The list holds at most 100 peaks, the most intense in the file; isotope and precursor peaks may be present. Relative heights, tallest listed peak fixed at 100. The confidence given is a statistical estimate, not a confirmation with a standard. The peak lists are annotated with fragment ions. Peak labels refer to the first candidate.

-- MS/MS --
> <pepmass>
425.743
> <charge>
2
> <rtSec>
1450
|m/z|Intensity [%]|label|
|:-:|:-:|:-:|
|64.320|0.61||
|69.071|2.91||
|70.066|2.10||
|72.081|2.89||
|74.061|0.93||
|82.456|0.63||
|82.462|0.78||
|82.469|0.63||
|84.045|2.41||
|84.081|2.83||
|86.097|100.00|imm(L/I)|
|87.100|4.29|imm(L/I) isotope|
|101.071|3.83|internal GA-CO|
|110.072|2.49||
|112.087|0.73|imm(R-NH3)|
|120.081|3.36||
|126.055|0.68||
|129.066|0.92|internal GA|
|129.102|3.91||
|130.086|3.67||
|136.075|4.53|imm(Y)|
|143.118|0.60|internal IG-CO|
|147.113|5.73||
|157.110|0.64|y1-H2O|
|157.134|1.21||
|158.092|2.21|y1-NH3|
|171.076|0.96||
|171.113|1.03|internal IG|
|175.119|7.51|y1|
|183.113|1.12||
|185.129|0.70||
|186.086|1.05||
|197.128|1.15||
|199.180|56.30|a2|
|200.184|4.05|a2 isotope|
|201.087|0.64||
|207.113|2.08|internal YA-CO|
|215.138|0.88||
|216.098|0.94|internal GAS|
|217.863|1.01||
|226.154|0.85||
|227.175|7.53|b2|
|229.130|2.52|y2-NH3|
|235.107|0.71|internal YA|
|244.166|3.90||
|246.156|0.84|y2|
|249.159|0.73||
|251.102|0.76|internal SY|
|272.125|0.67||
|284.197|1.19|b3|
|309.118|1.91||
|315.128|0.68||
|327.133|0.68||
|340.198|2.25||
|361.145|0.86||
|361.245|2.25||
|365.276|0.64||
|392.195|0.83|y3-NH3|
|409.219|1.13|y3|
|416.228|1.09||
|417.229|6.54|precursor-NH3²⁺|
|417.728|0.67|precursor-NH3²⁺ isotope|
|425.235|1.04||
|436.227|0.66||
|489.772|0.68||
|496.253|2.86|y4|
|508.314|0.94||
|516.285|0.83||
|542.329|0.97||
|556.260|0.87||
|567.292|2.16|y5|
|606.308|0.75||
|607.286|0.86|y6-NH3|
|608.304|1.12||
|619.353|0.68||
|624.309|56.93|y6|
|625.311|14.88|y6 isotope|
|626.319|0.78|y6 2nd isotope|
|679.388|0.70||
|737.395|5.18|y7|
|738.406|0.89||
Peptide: IIGASYAR (prob. 99%)
Modified residues: none; Calculated monoisotopic mass: 849.4709 Da; Explained intensity: 80%; Bond coverage: 7 of 7; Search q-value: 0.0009; Organism: Frankia alni; Measured neutral mass: 849.471 Da

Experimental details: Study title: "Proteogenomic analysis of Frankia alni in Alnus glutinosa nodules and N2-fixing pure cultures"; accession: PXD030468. The sample analysed here came from Frankia alni. Sample details: strain: ACN14a. Protease used: trypsin. The data come from Q Exactive HF.